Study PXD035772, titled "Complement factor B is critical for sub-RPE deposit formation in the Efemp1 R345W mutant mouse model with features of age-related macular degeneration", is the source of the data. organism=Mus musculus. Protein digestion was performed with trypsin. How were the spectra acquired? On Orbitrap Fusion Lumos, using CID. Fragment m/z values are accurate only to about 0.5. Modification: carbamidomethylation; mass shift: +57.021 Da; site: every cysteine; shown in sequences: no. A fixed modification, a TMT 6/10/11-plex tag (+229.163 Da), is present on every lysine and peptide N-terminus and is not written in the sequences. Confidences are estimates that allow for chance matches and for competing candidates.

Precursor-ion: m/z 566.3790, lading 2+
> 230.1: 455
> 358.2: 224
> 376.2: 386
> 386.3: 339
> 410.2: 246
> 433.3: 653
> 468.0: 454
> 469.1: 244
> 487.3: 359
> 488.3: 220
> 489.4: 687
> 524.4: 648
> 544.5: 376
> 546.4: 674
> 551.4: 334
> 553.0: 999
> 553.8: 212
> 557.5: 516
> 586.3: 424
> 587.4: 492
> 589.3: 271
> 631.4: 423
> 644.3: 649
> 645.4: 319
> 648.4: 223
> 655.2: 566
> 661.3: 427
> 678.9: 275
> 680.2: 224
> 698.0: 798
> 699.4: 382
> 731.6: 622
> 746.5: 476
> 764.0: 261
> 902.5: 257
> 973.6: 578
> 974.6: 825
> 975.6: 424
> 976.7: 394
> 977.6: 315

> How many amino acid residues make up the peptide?
7 amino acid residues.

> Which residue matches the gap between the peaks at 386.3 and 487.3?
A difference of 101.0 is observed; it matches threonine (T), residue mass 101.0.

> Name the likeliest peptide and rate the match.
1. GVTVIGK - 99%

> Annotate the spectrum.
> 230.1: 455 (unknown)
> 358.2: 224 (a2 or y1-H2O)
> 376.2: 386 (y1)
> 386.3: 339 (b2)
> 410.2: 246 (unknown)
> 433.3: 653 (y2)
> 468.0: 454 (unknown)
> 469.1: 244 (unknown)
> 487.3: 359 (b3)
> 488.3: 220 (unknown)
> 489.4: 687 (unknown)
> 524.4: 648 (unknown)
> 544.5: 376 (unknown)
> 546.4: 674 (y3)
> 551.4: 334 (unknown)
> 553.0: 999 (unknown)
> 553.8: 212 (unknown)
> 557.5: 516 (parent-H2O++)
> 586.3: 424 (b4)
> 587.4: 492 (unknown)
> 589.3: 271 (unknown)
> 631.4: 423 (unknown)
> 644.3: 649 (unknown)
> 645.4: 319 (y4)
> 648.4: 223 (unknown)
> 655.2: 566 (unknown)
> 661.3: 427 (unknown)
> 678.9: 275 (unknown)
> 680.2: 224 (unknown)
> 698.0: 798 (unknown)
> 699.4: 382 (b5)
> 731.6: 622 (unknown)
> 746.5: 476 (y5)
> 764.0: 261 (unknown)
> 902.5: 257 (unknown)
> 973.6: 578 (unknown)
> 974.6: 825 (unknown)
> 975.6: 424 (unknown)
> 976.7: 394 (unknown)
> 977.6: 315 (unknown)